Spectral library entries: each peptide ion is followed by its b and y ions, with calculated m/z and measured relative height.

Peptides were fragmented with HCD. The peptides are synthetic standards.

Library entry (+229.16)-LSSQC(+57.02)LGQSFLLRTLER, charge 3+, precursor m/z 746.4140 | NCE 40
175.119 | 1.000 = y1
304.162 | 0.070 = y2
337.701 | 0.020 = y5²⁺
343.254 | 0.320 = b1
394.243 | 0.020 = y6²⁺
417.246 | 0.080 = y3
430.286 | 0.210 = b2
450.785 | 0.020 = y7²⁺
517.318 | 0.260 = b3
518.293 | 0.220 = y4
524.319 | 0.040 = y8²⁺
567.835 | 0.040 = y9²⁺
631.864 | 0.020 = y10²⁺
645.377 | 0.570 = b4
660.375 | 0.060 = y11²⁺
674.394 | 0.020 = y5
716.917 | 0.060 = y12²⁺
787.478 | 0.020 = y6
796.932 | 0.050 = y13²⁺
805.408 | 0.530 = b5
860.474 | 0.040 = b13²⁺
860.962 | 0.070 = y14²⁺
900.562 | 0.020 = y7
904.478 | 0.100 = y15²⁺
910.998 | 0.030 = b14²⁺
918.492 | 0.140 = b6
947.994 | 0.220 = y16²⁺
967.540 | 0.040 = b15²⁺
975.513 | 0.190 = b7
1032.062 | 0.170 = b16²⁺
1103.572 | 0.070 = b8
1134.663 | 0.030 = y9
1190.604 | 0.040 = b9
1262.722 | 0.020 = y10
1319.743 | 0.040 = y11
1337.672 | 0.040 = b10

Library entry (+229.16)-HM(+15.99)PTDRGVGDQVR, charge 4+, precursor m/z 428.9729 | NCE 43
175.119 | 0.370 = y1
184.118 | 0.320 = b1²⁺
257.636 | 0.040 = b2²⁺
274.187 | 0.080 = y2
367.229 | 1.000 = b1
402.246 | 0.340 = y3
443.746 | 0.180 = y8²⁺
492.250 | 0.010 = b6²⁺
501.260 | 0.080 = y9²⁺
514.265 | 0.030 = b2
517.273 | 0.040 = y4
551.784 | 0.120 = y10²⁺
574.294 | 0.150 = y5
600.310 | 0.140 = y11²⁺
673.363 | 0.030 = y6
730.384 | 0.090 = y7

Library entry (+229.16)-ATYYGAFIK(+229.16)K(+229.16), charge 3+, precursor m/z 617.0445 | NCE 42
301.207 | 1.000 = b1
367.270 | 0.110 = y2²⁺
376.276 | 0.950 = y1
402.255 | 0.760 = b2
423.812 | 0.120 = y3²⁺
497.347 | 0.160 = y4²⁺
532.865 | 0.050 = y5²⁺
561.376 | 0.180 = y6²⁺
565.318 | 0.460 = b3
642.908 | 0.180 = y7²⁺
724.439 | 0.130 = y8²⁺
728.382 | 0.210 = b4
733.534 | 0.220 = y2
737.429 | 0.060 = b9²⁺
774.963 | 0.110 = y9²⁺
785.403 | 0.300 = b5
856.440 | 0.330 = b6
993.686 | 0.090 = y4
1003.509 | 0.240 = b7
1064.723 | 0.040 = y5
1116.593 | 0.100 = b8
1121.745 | 0.150 = y6
1284.808 | 0.070 = y7
1447.871 | 0.010 = y8

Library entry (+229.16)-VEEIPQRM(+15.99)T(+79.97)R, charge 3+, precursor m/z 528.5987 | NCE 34
175.119 | 0.160 = y1
329.239 | 0.070 = b1
442.694 | 0.030 = y6²⁺
458.281 | 0.240 = b2
499.236 | 0.040 = y7²⁺
541.314 | 0.110 = b7²⁺
587.324 | 1.000 = b3
614.831 | 0.030 = b8²⁺
700.408 | 0.250 = b4
884.381 | 0.010 = y6

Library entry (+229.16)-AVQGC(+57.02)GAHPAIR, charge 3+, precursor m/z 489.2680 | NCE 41
175.119 | 0.440 = y1
228.650 | 0.050 = y4²⁺
288.203 | 0.060 = y2
301.207 | 0.300 = b1
359.240 | 0.090 = y3
400.276 | 0.460 = b2
456.293 | 1.000 = y4
528.334 | 0.240 = b3
585.356 | 0.160 = b4
593.352 | 0.130 = y5
664.389 | 0.040 = y6
721.410 | 0.110 = y7
745.386 | 0.090 = b5
802.408 | 0.300 = b6
873.445 | 0.160 = b7
881.441 | 0.040 = y8
938.463 | 0.070 = y9

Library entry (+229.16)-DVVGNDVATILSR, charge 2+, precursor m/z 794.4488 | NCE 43
175.119 | 0.330 = y1
262.151 | 0.100 = y2
345.197 | 1.000 = b1
375.235 | 0.080 = y3
444.266 | 0.380 = b2
488.319 | 0.050 = y4
543.334 | 0.260 = b3
589.367 | 0.030 = y5
600.355 | 0.080 = b4
660.404 | 0.050 = y6
714.398 | 0.050 = b5
759.472 | 0.230 = y7
829.425 | 0.430 = b6
874.499 | 0.020 = y8
928.494 | 0.070 = b7
988.542 | 0.020 = y9
999.531 | 0.050 = b8
1045.564 | 0.070 = y10
1100.578 | 0.030 = b9
1144.632 | 0.050 = y11
1243.700 | 0.060 = y12
1413.779 | 0.010 = b12

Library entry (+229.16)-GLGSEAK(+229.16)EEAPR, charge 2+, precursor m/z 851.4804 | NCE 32
175.119 | 0.320 = y1
272.172 | 0.340 = y2
287.192 | 0.230 = b1
343.209 | 1.000 = y3
400.276 | 0.290 = b2
457.297 | 0.140 = b3
472.251 | 0.550 = y4
515.298 | 0.270 = y7²⁺
544.329 | 0.120 = b4
579.819 | 0.040 = y8²⁺
601.294 | 0.090 = y5
615.858 | 0.040 = b8²⁺
651.846 | 0.060 = y10²⁺
673.372 | 0.380 = b5
680.380 | 0.240 = b9²⁺
708.388 | 0.120 = y11²⁺
715.898 | 0.400 = b10²⁺
744.409 | 0.080 = b6
958.552 | 0.070 = y6
1029.589 | 0.390 = y7
1101.667 | 0.110 = b7
1158.632 | 0.090 = y8
1230.709 | 0.470 = b8
1245.664 | 0.130 = y9
1302.685 | 0.390 = y10
1359.752 | 0.690 = b9
1415.769 | 0.150 = y11

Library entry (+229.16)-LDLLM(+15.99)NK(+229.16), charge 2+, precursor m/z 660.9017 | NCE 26
343.254 | 0.480 = b1
376.276 | 0.190 = y1
458.281 | 1.000 = b2
490.319 | 0.200 = y2
571.365 | 0.510 = b3
637.354 | 0.200 = y3
684.449 | 0.350 = b4
750.438 | 0.180 = y4
831.485 | 0.080 = b5
863.522 | 0.370 = y5
945.528 | 0.060 = b6
978.549 | 0.220 = y6

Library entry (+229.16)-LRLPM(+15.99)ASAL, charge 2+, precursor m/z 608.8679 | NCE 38
132.102 | 0.589 = y1
203.139 | 0.714 = y2
290.171 | 0.107 = y3
343.254 | 0.161 = b1
355.250 | 0.179 = b4²⁺
361.208 | 0.054 = y4
428.767 | 0.303 = b5²⁺
464.286 | 0.214 = b6²⁺
499.355 | 0.339 = b2
507.802 | 1.000 = b7²⁺
543.321 | 0.607 = b8²⁺
605.296 | 0.089 = y6
612.439 | 0.161 = b3
709.492 | 0.018 = b4
718.380 | 0.018 = y7
856.528 | 0.036 = b5
1014.597 | 0.054 = b7
1085.634 | 0.036 = b8

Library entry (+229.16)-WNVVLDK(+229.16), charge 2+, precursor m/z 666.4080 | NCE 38
376.276 | 1.000 = y1
416.250 | 0.350 = b1
491.303 | 0.240 = y2
530.292 | 0.420 = b2
604.387 | 0.360 = y3
629.361 | 0.420 = b3
703.455 | 0.330 = y4
728.429 | 0.330 = b4
802.524 | 0.100 = y5
841.513 | 0.110 = b5
916.567 | 0.190 = y6
956.540 | 0.220 = b6